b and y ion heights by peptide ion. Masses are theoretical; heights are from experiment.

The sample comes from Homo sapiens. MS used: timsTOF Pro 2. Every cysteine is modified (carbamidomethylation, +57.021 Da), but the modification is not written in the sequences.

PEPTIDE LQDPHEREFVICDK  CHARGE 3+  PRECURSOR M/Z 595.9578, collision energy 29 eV
242.15 72 b2+
422.17 77 y3+
535.25 48 y4+
591.29 90 b5+
634.32 35 y5+
666.82 100 y10++
715.35 73 y11++
772.86 68 y12++
781.39 61 y6+
836.89 99 y13++

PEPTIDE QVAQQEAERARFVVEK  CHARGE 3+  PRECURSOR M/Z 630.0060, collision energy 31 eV
228.13 12 b2+
276.16 15 y2+
299.17 8 b3+
375.22 9 y3+
427.23 8 b4+
502.80 16 y8++
555.29 6 b5+
567.32 12 y9++
602.84 13 y10++
621.36 8 y5+
634.33 1 b11++
667.36 13 y11++
707.86 16 b12++
731.39 14 y12++
757.40 11 b13++
777.46 6 y6+
795.42 29 y13++
806.93 9 b14++
830.94 100 y14++
848.50 9 y7+
871.45 18 b15++
880.48 31 y15++
1040.51 2 b9+

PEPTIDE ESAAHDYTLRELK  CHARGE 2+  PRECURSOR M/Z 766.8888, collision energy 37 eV
496.22 26 b5+
545.34 85 y4+
611.24 92 b6+
658.42 77 y5+
759.47 75 y6+
774.31 46 b7+
875.35 100 b8+
922.54 49 y7+
1037.56 39 y8+